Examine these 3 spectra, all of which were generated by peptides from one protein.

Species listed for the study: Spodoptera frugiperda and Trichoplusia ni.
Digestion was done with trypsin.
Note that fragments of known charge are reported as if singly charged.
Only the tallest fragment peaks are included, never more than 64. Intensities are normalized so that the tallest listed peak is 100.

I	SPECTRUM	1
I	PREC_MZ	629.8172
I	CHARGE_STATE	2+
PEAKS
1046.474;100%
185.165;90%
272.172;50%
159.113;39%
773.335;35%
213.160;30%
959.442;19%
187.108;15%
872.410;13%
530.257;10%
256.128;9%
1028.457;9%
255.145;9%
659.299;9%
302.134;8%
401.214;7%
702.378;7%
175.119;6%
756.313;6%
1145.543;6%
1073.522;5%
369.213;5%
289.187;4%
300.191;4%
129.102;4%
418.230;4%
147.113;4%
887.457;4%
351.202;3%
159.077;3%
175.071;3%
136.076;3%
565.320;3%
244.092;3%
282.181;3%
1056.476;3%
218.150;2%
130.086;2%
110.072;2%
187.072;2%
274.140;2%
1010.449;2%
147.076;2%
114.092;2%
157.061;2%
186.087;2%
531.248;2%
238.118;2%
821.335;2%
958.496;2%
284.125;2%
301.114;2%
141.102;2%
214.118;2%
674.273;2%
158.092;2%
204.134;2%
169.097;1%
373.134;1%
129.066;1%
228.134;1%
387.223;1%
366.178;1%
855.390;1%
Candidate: LVSSVNEEEPR
Probability: 0.99
Runners-up: none
Fragment assignments: 1046.474: y9, 185.165: a2, 272.172: y2, 159.113: internal-VS-CO, 773.335: y6, 213.160: b2, 959.442: y8, 187.108: internal-VS, 872.410: y7, 530.257: y4, 256.128: internal-VSS-H2O, 1028.457: y9-H2O, 255.145: y2-NH3, 659.299: y5, 401.214: y3, 175.119: y1, 756.313: y6-NH3, 1145.543: y10, 369.213: b4-H2O, 300.191: b3, 175.071: internal-SS, 244.092: internal-NE, 282.181: b3-H2O, 274.140: internal-VSS, 147.076: internal-SS-CO, 157.061: internal-SS-H2O, 214.118: internal-VN, 158.092: y1-NH3, 169.097: internal-VS-H2O, 373.134: internal-NEE, 387.223: b4, 855.390: y7-NH3

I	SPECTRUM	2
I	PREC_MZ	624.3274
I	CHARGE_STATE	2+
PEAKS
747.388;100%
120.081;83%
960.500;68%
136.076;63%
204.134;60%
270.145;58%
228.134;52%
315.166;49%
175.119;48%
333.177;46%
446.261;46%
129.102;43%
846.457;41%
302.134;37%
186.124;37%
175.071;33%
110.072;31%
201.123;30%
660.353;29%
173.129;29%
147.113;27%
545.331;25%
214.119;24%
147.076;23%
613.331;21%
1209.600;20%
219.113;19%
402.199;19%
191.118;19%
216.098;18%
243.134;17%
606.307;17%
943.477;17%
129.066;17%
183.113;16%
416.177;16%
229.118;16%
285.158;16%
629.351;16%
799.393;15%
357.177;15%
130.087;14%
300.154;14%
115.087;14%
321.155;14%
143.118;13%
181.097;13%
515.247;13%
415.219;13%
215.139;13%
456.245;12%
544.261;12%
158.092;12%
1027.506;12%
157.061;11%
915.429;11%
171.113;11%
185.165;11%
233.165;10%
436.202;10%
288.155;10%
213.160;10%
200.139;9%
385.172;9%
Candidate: SSINVSDVLEGK
Probability: 0.99
Runners-up: none
Fragment assignments: 747.388: y7, 960.500: y9, 204.134: y2, 270.145: b3-H2O, 228.134: internal-IN, 315.166: y3-H2O, 333.177: y3, 446.261: y4, 129.102: y1-H2O, 846.457: y8, 302.134: internal-VSD, 186.124: y2-H2O, 175.071: b2, 201.123: internal-SI, 660.353: y6, 173.129: internal-SI-CO, 147.113: y1, 545.331: y5, 214.119: internal-NV, 147.076: a2, 402.199: b4, 243.134: internal-LE, 943.477: y9-NH3, 183.113: internal-SI-H2O, 416.177: internal-NVSD, 130.087: y1-NH3, 300.154: internal-LEG, 415.219: y8-NH3++, 215.139: internal-LE-CO, 157.061: b2-H2O, 185.165: internal-VL-CO, 288.155: b3, 213.160: internal-VL, 200.139: internal-IN-CO, 385.172: b4-NH3

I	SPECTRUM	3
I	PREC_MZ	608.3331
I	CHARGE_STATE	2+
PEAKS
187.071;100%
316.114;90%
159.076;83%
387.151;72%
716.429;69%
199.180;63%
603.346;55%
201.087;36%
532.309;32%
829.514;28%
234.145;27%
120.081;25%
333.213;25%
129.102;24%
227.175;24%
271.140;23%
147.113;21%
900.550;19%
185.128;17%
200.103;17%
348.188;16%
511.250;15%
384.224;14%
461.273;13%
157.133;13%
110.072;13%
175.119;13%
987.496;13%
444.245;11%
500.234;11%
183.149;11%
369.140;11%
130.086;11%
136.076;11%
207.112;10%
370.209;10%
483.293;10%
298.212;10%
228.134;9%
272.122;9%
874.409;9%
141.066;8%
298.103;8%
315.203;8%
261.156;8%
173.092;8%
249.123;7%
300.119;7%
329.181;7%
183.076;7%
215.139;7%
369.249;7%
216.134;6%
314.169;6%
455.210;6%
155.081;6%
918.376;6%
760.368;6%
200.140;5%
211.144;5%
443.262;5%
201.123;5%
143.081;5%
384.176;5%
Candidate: DAEAILAAQVSK
Probability: 0.99
Runners-up: none
Fragment assignments: 187.071: b2, 316.114: b3, 159.076: a2, 387.151: b4, 716.429: y7, 199.180: internal-IL-CO, 603.346: y6, 201.087: internal-AE, 532.309: y5, 829.514: y8, 234.145: y2, 333.213: y3, 129.102: y1-H2O, 227.175: internal-IL, 271.140: internal-AAQ, 147.113: y1, 900.550: y9, 185.128: internal-AI, 200.103: internal-AQ, 384.224: internal-LAAQ, 461.273: y4, 157.133: internal-AI-CO, 444.245: y4-NH3, 500.234: b5, 369.140: b4-H2O, 130.086: y1-NH3, 370.209: internal-AAQV, 298.212: internal-AIL, 228.134: internal-QV, 272.122: internal-AEA, 298.103: b3-H2O, 315.203: y3-H2O, 173.092: internal-AE-CO, 183.076: internal-AE-H2O, 369.249: internal-AILA, 216.134: y2-H2O, 314.169: internal-EAI, 200.140: internal-QV-CO, 443.262: y4-H2O, 143.081: internal-AA

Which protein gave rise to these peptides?
Muscle-specific protein 300 kDa isoform X1 (LOC118265080, A0A9R0F4L3, Spodoptera frugiperda).